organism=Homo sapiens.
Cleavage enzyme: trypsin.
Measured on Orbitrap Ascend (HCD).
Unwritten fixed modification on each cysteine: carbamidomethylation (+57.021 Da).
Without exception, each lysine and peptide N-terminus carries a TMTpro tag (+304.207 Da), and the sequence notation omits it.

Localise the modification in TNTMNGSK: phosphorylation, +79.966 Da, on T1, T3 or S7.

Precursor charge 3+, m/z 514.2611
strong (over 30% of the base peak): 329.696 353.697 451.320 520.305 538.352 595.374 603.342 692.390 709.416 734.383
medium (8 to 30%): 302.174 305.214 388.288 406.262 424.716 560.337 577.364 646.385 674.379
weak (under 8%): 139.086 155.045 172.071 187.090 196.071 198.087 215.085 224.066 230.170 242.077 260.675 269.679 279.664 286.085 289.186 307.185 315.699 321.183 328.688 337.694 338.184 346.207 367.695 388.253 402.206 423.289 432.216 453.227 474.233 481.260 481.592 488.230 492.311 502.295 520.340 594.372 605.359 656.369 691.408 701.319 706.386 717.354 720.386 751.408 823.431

The ions b1 at 406.262 and b2 at 520.305 fit T3 and not T1. What is seen for y2 at 538.352, y3 at 595.374 and y4 at 709.416 fits T3 and does not fit S7. Localized to T3: TNT[Phospho]MNGSK.

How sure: 0.99
Peak identities: y1 451.320 | y2 538.352 | y2^2 269.679 | y3 595.374 | y4 709.416 | b1 406.262 | b2 520.305 | b3 701.319 | y2-H2O 520.340 | y2-H2O^2 260.675 | y3-H2O 577.364 | y3-H2O^2 289.186 | y4-H2O 691.408 | y4-NH3 692.390 | y4-H2O^2 346.207 | y5-NH3 823.431 | b2-H2O 502.295 | b3-H3PO4 603.342 | b4-H3PO4 734.383 | a2 492.311 | internal NG 172.071 | intact tag 305.214